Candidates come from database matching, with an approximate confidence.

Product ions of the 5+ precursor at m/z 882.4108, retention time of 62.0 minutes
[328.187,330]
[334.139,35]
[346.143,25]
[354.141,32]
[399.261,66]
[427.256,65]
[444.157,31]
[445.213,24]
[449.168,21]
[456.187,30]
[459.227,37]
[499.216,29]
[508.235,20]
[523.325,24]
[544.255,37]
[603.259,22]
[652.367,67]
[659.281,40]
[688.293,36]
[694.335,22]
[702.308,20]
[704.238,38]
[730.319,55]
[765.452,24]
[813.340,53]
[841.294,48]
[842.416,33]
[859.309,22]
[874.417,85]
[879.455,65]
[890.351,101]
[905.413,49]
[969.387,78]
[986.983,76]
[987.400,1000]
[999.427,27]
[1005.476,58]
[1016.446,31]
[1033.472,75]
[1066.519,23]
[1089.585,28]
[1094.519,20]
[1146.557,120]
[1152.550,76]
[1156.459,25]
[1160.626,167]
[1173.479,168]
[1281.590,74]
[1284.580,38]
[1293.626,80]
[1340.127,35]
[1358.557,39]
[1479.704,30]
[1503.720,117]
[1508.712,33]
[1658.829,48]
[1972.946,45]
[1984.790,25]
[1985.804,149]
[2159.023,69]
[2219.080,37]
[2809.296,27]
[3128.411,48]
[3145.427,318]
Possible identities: {"VLDVMGTDGEFVPC(+57.02)LHSVGKPLAPGQTDEGQWPC(+57.02)ADMEHK": "90%"}
Mods: carbamidomethylation on C14 and carbamidomethylation on C34
Precursor error: +2.4 ppm
Explained intensity: 58%
Source protein: Phosphoenolpyruvate carboxykinase [GTP] (pckG, A0A0B7H049)
Measured neutral mass: 4407.018 Da
Marked peaks: 328.187 b(3)+; 334.139 internal-GEF; 346.143 internal-DVM; 399.261 a(4)+; 427.256 b(4)+; 444.157 internal-PC(+57.02)AD; 449.168 internal-DGEF; 459.227 internal-LDVM; 499.216 internal-PGQTD; 508.235 internal-PC(+57.02)LH; 544.255 y(4)+; 659.281 y(5)+; 694.335 internal-PC(+57.02)LHSV; 704.238 internal-PC(+57.02)ADME; 730.319 y(6)+; 890.351 y(7)+; 969.387 y(8)-H2O+; 987.400 y(8)+; 1156.459 y(9)-NH3+; 1173.479 y(9)+; 1358.557 y(11)+; 1985.804 y(17)+; 3128.411 y(28)-NH3+; 3145.427 y(28)+

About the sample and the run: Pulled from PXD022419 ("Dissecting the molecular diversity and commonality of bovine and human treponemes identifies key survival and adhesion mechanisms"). The sample: organism: Treponema phagedenis; material: cell pellet. Peptides were produced with trypsin as the protease. Source instrument: Q Exactive.